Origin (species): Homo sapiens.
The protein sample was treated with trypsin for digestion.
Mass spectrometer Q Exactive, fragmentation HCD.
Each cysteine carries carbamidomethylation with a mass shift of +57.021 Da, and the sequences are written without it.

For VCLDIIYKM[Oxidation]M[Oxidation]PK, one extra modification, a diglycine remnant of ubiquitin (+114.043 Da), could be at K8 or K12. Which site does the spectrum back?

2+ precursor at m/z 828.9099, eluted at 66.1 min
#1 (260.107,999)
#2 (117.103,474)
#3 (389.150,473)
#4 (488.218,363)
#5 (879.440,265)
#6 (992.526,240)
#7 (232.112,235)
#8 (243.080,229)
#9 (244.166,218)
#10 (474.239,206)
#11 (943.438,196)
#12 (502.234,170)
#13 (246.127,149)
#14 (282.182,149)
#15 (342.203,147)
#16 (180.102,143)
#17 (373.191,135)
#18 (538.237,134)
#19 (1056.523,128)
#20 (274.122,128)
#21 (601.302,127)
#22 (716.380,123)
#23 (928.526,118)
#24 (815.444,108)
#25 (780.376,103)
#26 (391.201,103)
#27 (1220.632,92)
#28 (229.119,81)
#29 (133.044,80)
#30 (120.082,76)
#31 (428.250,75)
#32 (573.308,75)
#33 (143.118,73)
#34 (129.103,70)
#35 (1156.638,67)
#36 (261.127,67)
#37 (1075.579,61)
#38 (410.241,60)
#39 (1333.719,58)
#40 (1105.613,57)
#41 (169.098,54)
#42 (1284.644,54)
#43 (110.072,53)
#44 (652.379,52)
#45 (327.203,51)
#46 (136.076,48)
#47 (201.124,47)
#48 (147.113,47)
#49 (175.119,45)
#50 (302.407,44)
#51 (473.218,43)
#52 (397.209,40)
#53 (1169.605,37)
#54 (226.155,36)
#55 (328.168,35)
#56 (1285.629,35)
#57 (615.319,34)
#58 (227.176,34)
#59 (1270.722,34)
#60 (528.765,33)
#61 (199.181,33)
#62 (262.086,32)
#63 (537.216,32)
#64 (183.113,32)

K8 accounts for y2+ at 244.166, y3+ at 391.201 and y4+ at 538.237, which K12 cannot do. The peptide is VCLDIIYK[GG]M[Oxidation]M[Oxidation]PK; the site is K8.

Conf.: 0.99
Identified fragments: {"129.103": "y1-H2O+", "133.044": "C(cam) immonium", "136.076": "Y immonium", "147.113": "y1+", "226.155": "y2-H2O+", "232.112": "a2+", "244.166": "y2+", "260.107": "b2+", "327.203": "y3-CH4SO+", "342.203": "internal-LDI", "373.191": "b3+", "389.150": "internal-CLD", "391.201": "y3+", "474.239": "y4-CH4SO+", "488.218": "b4+", "502.234": "internal-CLDI", "528.765": "y7++", "537.216": "internal-K[GG]M[Oxidation]M[Oxidation]", "538.237": "y4+", "573.308": "a5+", "601.302": "b5+", "716.380": "y5-CH4SO+", "780.376": "y5+", "879.440": "y6-CH4SO+", "943.438": "y6+", "992.526": "y7-CH4SO+", "1056.523": "y7+", "1105.613": "y8-CH4SO+", "1169.605": "y8+", "1220.632": "y9-CH4SO+", "1284.644": "y9+", "1333.719": "y10-CH4SO+"}